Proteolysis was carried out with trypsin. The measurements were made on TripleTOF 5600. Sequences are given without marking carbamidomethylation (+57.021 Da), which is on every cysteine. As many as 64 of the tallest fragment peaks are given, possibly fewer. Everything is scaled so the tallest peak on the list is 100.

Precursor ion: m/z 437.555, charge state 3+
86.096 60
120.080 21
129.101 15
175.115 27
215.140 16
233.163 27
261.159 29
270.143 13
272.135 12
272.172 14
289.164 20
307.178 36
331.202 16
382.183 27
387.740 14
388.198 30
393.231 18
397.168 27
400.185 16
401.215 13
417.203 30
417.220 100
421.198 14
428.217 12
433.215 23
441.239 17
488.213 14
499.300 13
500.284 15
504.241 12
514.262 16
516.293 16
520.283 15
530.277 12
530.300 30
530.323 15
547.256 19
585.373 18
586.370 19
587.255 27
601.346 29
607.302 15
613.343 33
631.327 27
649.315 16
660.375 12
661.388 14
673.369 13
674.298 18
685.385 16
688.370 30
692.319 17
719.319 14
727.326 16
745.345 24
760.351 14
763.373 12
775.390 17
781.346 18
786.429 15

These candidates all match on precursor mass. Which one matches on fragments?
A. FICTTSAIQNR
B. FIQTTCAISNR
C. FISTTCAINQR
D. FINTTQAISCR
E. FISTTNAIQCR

Candidate A: FICTTSAIQNR.

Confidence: 0.99
Ions assigned: {"289.164": "y_2", "417.220": "y_3", "530.300": "y_4", "601.346": "y_5", "688.370": "y_6", "261.159": "b_2", "421.198": "b_3", "781.346": "b_7", "272.135": "y_2-NH3", "692.319": "b_6-H2O", "233.163": "a_2", "86.096": "imm. L/I", "120.080": "imm. F"}